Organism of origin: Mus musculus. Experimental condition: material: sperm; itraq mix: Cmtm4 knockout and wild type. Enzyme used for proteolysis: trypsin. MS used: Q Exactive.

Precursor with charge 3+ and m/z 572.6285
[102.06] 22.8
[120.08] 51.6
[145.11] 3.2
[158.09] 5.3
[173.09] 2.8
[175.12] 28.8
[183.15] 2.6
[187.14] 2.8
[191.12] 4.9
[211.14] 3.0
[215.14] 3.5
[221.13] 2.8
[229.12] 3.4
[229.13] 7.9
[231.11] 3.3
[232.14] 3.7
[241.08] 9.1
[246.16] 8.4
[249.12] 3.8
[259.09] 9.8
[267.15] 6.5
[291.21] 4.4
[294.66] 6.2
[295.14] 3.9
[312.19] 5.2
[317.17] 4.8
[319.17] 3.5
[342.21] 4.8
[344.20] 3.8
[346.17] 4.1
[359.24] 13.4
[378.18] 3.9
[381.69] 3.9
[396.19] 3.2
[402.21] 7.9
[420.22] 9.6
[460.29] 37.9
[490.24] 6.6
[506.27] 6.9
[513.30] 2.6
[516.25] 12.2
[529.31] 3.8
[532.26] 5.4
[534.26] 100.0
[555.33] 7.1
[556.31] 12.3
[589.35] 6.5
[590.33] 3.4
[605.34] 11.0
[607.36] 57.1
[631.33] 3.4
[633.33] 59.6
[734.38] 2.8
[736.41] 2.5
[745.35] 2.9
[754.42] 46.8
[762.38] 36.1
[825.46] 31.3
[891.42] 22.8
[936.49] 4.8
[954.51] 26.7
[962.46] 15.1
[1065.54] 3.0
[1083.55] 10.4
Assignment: (itraq4)-SSTNVEEAFFTLAR (0.99)
Mass error: -0.7 ppm; Matched intensity: 89%; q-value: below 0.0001; From protein: Ras-related protein Rab-8B (Rab8b, P61028); Residues: 154-167
Marked peaks:
  102.06 imm. E
  120.08 imm. F
  145.11 tag ion
  158.09 y1-NH3
  175.12 y1
  187.14 internal TL-CO
  215.14 internal TL
  221.13 internal FT-CO
  229.12 internal VE
  229.13 y2-NH3
  231.11 internal FT-H2O
  232.14 b1
  241.08 internal EE-H2O
  246.16 y2
  249.12 internal FT
  259.09 internal EE
  267.15 internal FF-CO
  295.14 internal FF
  319.17 b2
  342.21 y3-NH3
  359.24 y3
  378.18 internal FFT-H2O
  396.19 internal FFT
  402.21 b3-H2O
  420.22 b3
  460.29 y4
  506.27 a4
  516.25 b4-H2O
  534.26 b4
  589.35 y5-H2O
  590.33 y5-NH3
  605.34 a5
  607.36 y5
  633.33 b5
  734.38 a6
  736.41 y6-H2O
  745.35 b6-NH3
  754.42 y6
  762.38 b6
  825.46 y7
  891.42 b7
  936.49 y8-H2O
  954.51 y8
  962.46 b8
  1065.54 y9-H2O
  1083.55 y9